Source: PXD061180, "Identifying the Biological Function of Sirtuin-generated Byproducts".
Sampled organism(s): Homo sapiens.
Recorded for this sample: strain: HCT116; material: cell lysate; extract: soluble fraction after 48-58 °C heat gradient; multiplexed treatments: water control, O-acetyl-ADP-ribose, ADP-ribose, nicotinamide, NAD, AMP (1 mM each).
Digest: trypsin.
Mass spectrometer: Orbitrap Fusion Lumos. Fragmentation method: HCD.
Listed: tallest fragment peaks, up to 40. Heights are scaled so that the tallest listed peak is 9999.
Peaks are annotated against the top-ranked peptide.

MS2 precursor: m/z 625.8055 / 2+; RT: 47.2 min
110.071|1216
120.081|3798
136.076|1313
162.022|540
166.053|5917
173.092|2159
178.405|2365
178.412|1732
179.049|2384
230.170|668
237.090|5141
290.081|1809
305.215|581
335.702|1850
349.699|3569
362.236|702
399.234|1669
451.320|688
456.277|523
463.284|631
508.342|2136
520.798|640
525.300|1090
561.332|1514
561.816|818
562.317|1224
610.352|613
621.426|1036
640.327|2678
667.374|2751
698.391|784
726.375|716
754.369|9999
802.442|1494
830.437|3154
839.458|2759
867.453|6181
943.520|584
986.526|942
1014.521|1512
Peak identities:
166.053  y1
237.090  y2
362.236  b1
525.300  b2
640.327  b3
754.369  b4
867.453  b5
1014.521  b6
173.092  y2-CH4SO
726.375  a4
839.458  a5
986.526  a6
120.081  imm(F)
136.076  imm(Y)
305.215  cleaved tag
Best candidate: [TMTpro]-GYDNLFAM[Oxidation]
Estimated probability: 0.99
Calculated mass: 1249.5974 Da
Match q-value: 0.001
Protein match: ATPase GET3 (GET3, O43681)
Species: Homo sapiens
Neutral mass: 1249.596 Da
Specificity: one end was not made by the enzyme
Order not shown by the fragments: none